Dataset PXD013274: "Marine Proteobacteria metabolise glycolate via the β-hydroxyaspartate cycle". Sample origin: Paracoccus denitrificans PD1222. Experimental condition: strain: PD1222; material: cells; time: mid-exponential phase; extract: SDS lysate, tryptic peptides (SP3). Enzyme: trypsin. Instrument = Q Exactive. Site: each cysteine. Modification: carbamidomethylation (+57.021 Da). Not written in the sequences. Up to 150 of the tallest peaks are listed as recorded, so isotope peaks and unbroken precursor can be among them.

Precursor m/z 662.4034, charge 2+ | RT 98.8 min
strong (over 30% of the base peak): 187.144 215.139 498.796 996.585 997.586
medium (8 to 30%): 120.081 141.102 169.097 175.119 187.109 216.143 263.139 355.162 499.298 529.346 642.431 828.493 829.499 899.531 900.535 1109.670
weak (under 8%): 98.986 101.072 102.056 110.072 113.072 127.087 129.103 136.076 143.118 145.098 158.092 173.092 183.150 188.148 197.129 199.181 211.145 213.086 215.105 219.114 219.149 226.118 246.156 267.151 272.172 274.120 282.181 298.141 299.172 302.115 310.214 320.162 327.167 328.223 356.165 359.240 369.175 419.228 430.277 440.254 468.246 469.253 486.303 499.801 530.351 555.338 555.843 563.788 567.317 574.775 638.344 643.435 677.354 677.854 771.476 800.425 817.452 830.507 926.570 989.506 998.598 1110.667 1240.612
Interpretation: TLLPAGEIVALAR (99%)
Mods: none | Molecular formula: C60H106N16O17 | Mass error: +0.0 ppm | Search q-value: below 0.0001 | Protein: NmrA family protein (Pden_4294, A1BA14) | Residues: 22-34 | Species: Paracoccus denitrificans | Measured neutral mass: 1322.792 Da | Stretches of unproven order: T1-L2
Fragment ions: y1 = 175.119; y2 = 246.156; y3 = 359.240; y4 = 430.277; y5 = 529.346; y6 = 642.431; y7 = 771.476; y8 = 828.493; y9 = 899.531; y10 = 996.585; y10++ = 498.796; y11 = 1109.670; y11++ = 555.338; b2 = 215.139; b3 = 328.223; y1-NH3 = 158.092; b2-H2O = 197.129; b3-H2O = 310.214; a2 = 187.144; PA-CO internal = 141.102; PA internal = 169.097; LP-CO internal = 183.150; LP internal = 211.145; PAG internal = 226.118; LPA internal = 282.181; PAGE internal = 355.162; PAGEI internal = 468.246; PAGEIV internal = 567.317; immonium E = 102.056; a2 iso1 = 188.148; b2 iso1 = 216.143; PAGE internal iso1 = 356.165; PAGEI internal iso1 = 469.253; y10++ iso1 = 499.298; y10++ iso2 = 499.801; y5 iso1 = 530.351; y11++ iso1 = 555.843; y6 iso1 = 643.435; y8 iso1 = 829.499; y8 iso2 = 830.507; y9 iso1 = 900.535; y10 iso1 = 997.586; y10 iso2 = 998.598; y11 iso1 = 1110.667